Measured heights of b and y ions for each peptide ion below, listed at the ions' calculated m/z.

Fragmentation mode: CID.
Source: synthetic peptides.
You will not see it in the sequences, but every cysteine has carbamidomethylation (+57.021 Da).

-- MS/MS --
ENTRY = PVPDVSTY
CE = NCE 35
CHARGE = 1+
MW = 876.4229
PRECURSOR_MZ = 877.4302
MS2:
m/z 409.208 intensité 40 "b4"
m/z 508.277 intensité 130 "b5"
m/z 595.309 intensité 70 "b6"
m/z 681.309 intensité 1000 "y6"
m/z 696.356 intensité 60 "b7"
m/z 780.377 intensité 20 "y7"

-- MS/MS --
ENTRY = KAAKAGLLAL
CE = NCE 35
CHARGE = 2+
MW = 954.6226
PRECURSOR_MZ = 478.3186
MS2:
m/z 200.139 intensité 40 "b2"
m/z 203.139 intensité 210 "y2"
m/z 271.176 intensité 70 "b3"
m/z 316.223 intensité 40 "y3"
m/z 320.711 intensité 20 "b7^2+"
m/z 377.253 intensité 240 "b8^2+"
m/z 399.271 intensité 1000 "b4"
m/z 412.771 intensité 680 "b9^2+"
m/z 470.309 intensité 510 "b5"
m/z 527.330 intensité 30 "b6"
m/z 557.366 intensité 30 "y6"
m/z 640.414 intensité 170 "b7"
m/z 685.461 intensité 50 "y7"
m/z 753.498 intensité 340 "b8"
m/z 756.498 intensité 280 "y8"
m/z 824.535 intensité 120 "b9"
m/z 827.535 intensité 680 "y9"

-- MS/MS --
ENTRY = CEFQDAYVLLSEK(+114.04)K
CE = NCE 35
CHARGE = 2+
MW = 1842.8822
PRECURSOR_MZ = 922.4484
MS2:
m/z 290.081 intensité 120 "b2"
m/z 389.251 intensité 210 "y2"
m/z 437.149 intensité 210 "b3"
m/z 518.293 intensité 140 "y3"
m/z 547.316 intensité 40 "y8^2+"
m/z 565.208 intensité 100 "b4"
m/z 605.325 intensité 960 "y4"
m/z 640.348 intensité 20 "y10^2+"
m/z 680.234 intensité 190 "b5"
m/z 704.378 intensité 50 "y11^2+"
m/z 718.409 intensité 640 "y5"
m/z 751.272 intensité 150 "b6"
m/z 777.912 intensité 300 "y12^2+"
m/z 831.493 intensité 1000 "y6"
m/z 842.433 intensité 70 "y13^2+"
m/z 849.396 intensité 40 "b13^2+"
m/z 914.335 intensité 290 "b7"
m/z 930.562 intensité 480 "y7"
m/z 1013.403 intensité 240 "b8"
m/z 1093.625 intensité 600 "y8"
m/z 1126.487 intensité 250 "b9"
m/z 1164.662 intensité 440 "y9"
m/z 1239.571 intensité 270 "b10"
m/z 1279.689 intensité 450 "y10"
m/z 1326.604 intensité 50 "b11"
m/z 1407.748 intensité 170 "y11"
m/z 1455.646 intensité 20 "b12"
m/z 1554.816 intensité 160 "y12"
m/z 1697.784 intensité 40 "b13"

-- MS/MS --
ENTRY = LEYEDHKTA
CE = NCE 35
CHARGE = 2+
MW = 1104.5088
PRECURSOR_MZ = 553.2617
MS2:
m/z 191.103 intensité 70 "y2"
m/z 243.134 intensité 480 "b2"
m/z 319.198 intensité 100 "y3"
m/z 406.197 intensité 90 "b3"
m/z 432.198 intensité 720 "y7^2+"
m/z 456.257 intensité 280 "y4"
m/z 458.214 intensité 120 "b7^2+"
m/z 496.720 intensité 220 "y8^2+"
m/z 508.738 intensité 560 "b8^2+"
m/z 535.240 intensité 520 "b4"
m/z 571.283 intensité 160 "y5"
m/z 650.267 intensité 140 "b5"
m/z 700.326 intensité 220 "y6"
m/z 787.326 intensité 120 "b6"
m/z 863.389 intensité 1000 "y7"
m/z 915.421 intensité 360 "b7"
m/z 992.432 intensité 50 "y8"

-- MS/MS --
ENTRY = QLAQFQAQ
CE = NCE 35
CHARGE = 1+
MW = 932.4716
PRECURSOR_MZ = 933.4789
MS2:
m/z 313.187 intensité 100 "b3"
m/z 346.172 intensité 75 "y3"
m/z 441.246 intensité 100 "b4"
m/z 493.241 intensité 275 "y4"
m/z 588.314 intensité 400 "b5"
m/z 621.299 intensité 275 "y5"
m/z 692.336 intensité 375 "y6"
m/z 716.373 intensité 625 "b6"
m/z 787.410 intensité 1000 "b7"
m/z 805.420 intensité 25 "y7"

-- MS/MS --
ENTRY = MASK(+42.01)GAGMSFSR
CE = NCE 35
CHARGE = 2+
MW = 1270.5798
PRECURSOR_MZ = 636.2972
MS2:
m/z 203.085 intensité 20 "b2"
m/z 262.151 intensité 70 "y2"
m/z 290.117 intensité 30 "b3"
m/z 388.675 intensité 10 "b8^2+"
m/z 409.219 intensité 110 "y3"
m/z 432.191 intensité 20 "b9^2+"
m/z 460.222 intensité 80 "b4"
m/z 491.742 intensité 100 "y9^2+"
m/z 496.251 intensité 300 "y4"
m/z 517.244 intensité 50 "b5"
m/z 535.258 intensité 670 "y10^2+"
m/z 549.241 intensité 10 "b11^2+"
m/z 570.777 intensité 220 "y11^2+"
m/z 588.281 intensité 80 "b6"
m/z 627.292 intensité 1000 "y5"
m/z 645.302 intensité 20 "b7"
m/z 684.313 intensité 500 "y6"
m/z 755.350 intensité 220 "y7"
m/z 776.343 intensité 90 "b8"
m/z 812.372 intensité 910 "y8"
m/z 863.375 intensité 40 "b9"
m/z 982.477 intensité 110 "y9"
m/z 1010.443 intensité 80 "b10"
m/z 1069.510 intensité 150 "y10"
m/z 1097.475 intensité 30 "b11"
m/z 1140.547 intensité 30 "y11"

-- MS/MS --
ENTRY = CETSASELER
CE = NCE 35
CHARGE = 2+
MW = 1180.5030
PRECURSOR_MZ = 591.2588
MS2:
m/z 175.119 intensité 20 "y1"
m/z 290.081 intensité 370 "b2"
m/z 304.162 intensité 80 "y2"
m/z 391.128 intensité 290 "b3"
m/z 417.246 intensité 130 "y3"
m/z 446.722 intensité 10 "y8^2+"
m/z 478.160 intensité 50 "b4"
m/z 546.288 intensité 140 "y4"
m/z 549.197 intensité 160 "b5"
m/z 633.320 intensité 530 "y5"
m/z 636.229 intensité 20 "b6"
m/z 704.357 intensité 310 "y6"
m/z 765.272 intensité 30 "b7"
m/z 791.389 intensité 510 "y7"
m/z 878.356 intensité 30 "b8"
m/z 892.437 intensité 1000 "y8"
m/z 1007.399 intensité 50 "b9"
m/z 1021.480 intensité 20 "y9"

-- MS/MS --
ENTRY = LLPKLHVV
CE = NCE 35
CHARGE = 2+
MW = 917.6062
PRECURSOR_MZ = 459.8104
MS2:
m/z 217.155 intensité 30 "y2"
m/z 226.665 intensité 10 "b4^2+"
m/z 227.175 intensité 190 "b2"
m/z 346.726 intensité 1000 "y6^2+"
m/z 351.737 intensité 30 "b6^2+"
m/z 354.214 intensité 10 "y3"
m/z 401.271 intensité 170 "b7^2+"
m/z 403.268 intensité 40 "y7^2+"
m/z 467.298 intensité 10 "y4"
m/z 595.393 intensité 10 "y5"
m/z 692.445 intensité 720 "y6"
m/z 702.466 intensité 80 "b6"

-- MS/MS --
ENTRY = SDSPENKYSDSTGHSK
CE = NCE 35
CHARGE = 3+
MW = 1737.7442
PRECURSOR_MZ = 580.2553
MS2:
m/z 203.066 intensité 84 "b2"
m/z 234.145 intensité 32 "y2"
m/z 290.098 intensité 74 "b3"
m/z 308.656 intensité 53 "y6^2+"
m/z 366.170 intensité 32 "y7^2+"
m/z 371.204 intensité 21 "y3"
m/z 409.686 intensité 63 "y8^2+"
m/z 428.225 intensité 84 "y4"
m/z 461.201 intensité 32 "b8^2+"
m/z 491.217 intensité 32 "y9^2+"
m/z 504.717 intensité 42 "b9^2+"
m/z 516.194 intensité 11 "b5"
m/z 529.273 intensité 74 "y5"
m/z 555.265 intensité 21 "y10^2+"
m/z 562.231 intensité 210 "b10^2+"
m/z 605.747 intensité 21 "b11^2+"
m/z 612.286 intensité 95 "y11^2+"
m/z 616.305 intensité 116 "y6"
m/z 630.237 intensité 11 "b6"
m/z 676.807 intensité 32 "y12^2+"
m/z 725.334 intensité 1000 "y13^2+"
m/z 731.332 intensité 126 "y7"
m/z 753.311 intensité 63 "b14^2+"
m/z 758.332 intensité 21 "b7"
m/z 768.850 intensité 737 "y14^2+"
m/z 796.827 intensité 32 "b15^2+"
m/z 818.364 intensité 105 "y8"
m/z 826.363 intensité 53 "y15^2+"
m/z 921.395 intensité 53 "b8"
m/z 981.427 intensité 11 "y9"
m/z 1008.427 intensité 11 "b9"
m/z 1123.454 intensité 11 "b10"